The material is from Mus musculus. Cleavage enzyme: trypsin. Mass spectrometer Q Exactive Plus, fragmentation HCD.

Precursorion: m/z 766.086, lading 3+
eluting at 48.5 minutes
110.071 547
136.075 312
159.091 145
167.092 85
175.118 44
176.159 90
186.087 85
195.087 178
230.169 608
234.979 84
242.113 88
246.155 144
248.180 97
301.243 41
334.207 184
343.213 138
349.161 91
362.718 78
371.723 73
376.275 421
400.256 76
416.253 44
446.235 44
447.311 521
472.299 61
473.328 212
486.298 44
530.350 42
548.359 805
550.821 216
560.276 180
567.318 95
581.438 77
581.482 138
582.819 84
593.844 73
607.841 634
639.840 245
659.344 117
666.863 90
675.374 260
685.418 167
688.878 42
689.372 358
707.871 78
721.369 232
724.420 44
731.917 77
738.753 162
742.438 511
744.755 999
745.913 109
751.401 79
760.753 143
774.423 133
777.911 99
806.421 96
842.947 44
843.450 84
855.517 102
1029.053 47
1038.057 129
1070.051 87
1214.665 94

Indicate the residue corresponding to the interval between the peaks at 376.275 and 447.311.
The separation is 71.036, consistent with alanine (A) at residue mass 71.037.

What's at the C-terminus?
K (lysine).

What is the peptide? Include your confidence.
(tmt)-M(ox)K(tmt)ETAENYLGHTAK(tmt)
Conf.: 0.99

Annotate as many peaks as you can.
744.755 → p-CH4SO+++
548.359 → y3
230.169 → intact tag
110.071 → imm. H
447.311 → y2
742.438 → y5
376.275 → y1
136.075 → imm. Y
639.840 → b7++
721.369 → b8++
334.207 → y4-H2O++
195.087 → GH internal
685.418 → y4
343.213 → y4++
855.517 → y6
777.911 → b9++
806.421 → b10++
666.863 → y10++
167.092 → GH-CO internal
582.819 → b6++
362.718 → y5-H2O++
371.723 → y5++
530.350 → y3-H2O

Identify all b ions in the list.
b6, b7, b8, b9 and b10.

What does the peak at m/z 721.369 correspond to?
For m/z 721.369, the assignment is b8++: the first 8 residues (MKETAENY), charge 2+.

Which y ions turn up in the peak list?
y1, y2, y3, y4, y5, y6 and y10.